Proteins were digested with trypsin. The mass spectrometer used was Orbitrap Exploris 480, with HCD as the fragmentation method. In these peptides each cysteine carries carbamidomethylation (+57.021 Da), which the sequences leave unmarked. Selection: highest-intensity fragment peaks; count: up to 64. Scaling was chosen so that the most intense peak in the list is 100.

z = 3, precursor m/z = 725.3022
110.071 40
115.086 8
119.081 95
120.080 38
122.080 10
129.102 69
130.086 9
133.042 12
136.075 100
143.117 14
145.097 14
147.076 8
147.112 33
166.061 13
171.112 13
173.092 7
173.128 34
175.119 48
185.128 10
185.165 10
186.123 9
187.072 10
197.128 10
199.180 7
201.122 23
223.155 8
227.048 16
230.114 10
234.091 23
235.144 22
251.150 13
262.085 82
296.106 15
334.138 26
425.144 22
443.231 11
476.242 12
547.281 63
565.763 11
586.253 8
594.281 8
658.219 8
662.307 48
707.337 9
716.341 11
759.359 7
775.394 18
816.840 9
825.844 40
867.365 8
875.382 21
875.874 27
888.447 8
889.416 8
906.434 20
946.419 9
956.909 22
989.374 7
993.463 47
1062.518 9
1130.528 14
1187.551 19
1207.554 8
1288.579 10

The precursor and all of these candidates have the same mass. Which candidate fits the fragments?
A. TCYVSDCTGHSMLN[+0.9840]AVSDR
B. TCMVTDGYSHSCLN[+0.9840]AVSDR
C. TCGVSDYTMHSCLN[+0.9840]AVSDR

A - TCYVSDCTGHSMLN[+0.9840]AVSDR. Matched b and y fragment ions: 17 for A, 7 for B and 7 for C.

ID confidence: near certain, 99%
Assignments: imm(H) (110.071) | imm(C(cam)) (133.042) | imm(Y) (136.075) | int(AV-CO) (143.117) | int(AV) (171.112) | y1 (175.119) | int(N[+0.9840]A) (187.072) | y4-NH3++ (230.114) | a2 (234.091) | b2 (262.085) | b3 (425.144) | y4 (476.242) | y5 (547.281) | y10++ (565.763) | y11++ (594.281) | y6 (662.307) | y7 (775.394) | y15-H2O++ (816.840) | y15++ (825.844) | y16++ (875.382) | y8-NH3 (889.416) | y8 (906.434) | y17++ (956.909) | y9 (993.463) | y10 (1130.528) | y11 (1187.551) | y12 (1288.579)